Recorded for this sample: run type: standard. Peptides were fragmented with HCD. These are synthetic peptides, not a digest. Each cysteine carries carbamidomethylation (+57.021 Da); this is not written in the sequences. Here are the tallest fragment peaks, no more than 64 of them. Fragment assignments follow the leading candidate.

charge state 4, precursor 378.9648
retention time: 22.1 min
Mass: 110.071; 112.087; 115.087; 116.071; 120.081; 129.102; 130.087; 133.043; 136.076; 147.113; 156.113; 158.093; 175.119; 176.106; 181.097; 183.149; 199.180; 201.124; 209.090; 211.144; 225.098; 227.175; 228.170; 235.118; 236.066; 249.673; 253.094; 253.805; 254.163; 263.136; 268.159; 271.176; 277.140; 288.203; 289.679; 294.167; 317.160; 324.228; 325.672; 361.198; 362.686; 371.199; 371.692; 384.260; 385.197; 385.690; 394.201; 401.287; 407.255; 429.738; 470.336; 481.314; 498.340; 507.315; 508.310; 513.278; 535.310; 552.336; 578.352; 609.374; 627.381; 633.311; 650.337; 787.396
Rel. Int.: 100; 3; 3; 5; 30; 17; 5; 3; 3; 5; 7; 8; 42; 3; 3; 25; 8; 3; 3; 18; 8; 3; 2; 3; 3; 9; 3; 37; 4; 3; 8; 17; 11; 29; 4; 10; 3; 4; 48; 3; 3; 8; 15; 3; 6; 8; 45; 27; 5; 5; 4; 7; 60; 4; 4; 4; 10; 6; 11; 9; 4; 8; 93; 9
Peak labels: imm. H (110.071), imm. R-NH3 (112.087), y1-NH3+ (158.093), y1+ (175.119), PI-CO internal (183.149), II-CO internal (199.180), PI internal (211.144), DH-CO internal (225.098), II internal (227.175), y4++ (249.673), DH internal (253.094), b6+++ (263.136), b4++ (268.159), y2-NH3+ (271.176), b2-NH3+ (277.140), y2+ (288.203), b2+ (294.167), b5-NH3++ (317.160), PII internal (324.228), b5++ (325.672), y3-NH3+ (384.260), b6-H2O++ (385.197), b6-NH3++ (385.690), b6++ (394.201), y3+ (401.287), b3+ (407.255), y4-NH3+ (481.314), y4+ (498.340), a4+ (507.315), RLQD internal (513.278), b4+ (535.310), y5-H2O+ (609.374), y5+ (627.381), b5-NH3+ (633.311), b5+ (650.337), b6+ (787.396)
Candidate sequences:
1. HRLQDHVEPIIR [secure]
Calculated monoisotopic mass: 1511.8321 Da
Precursor error: -1.3 ppm
Backbone bonds with an ion: 10 of 11
Residues the ladder does not order: H1-R2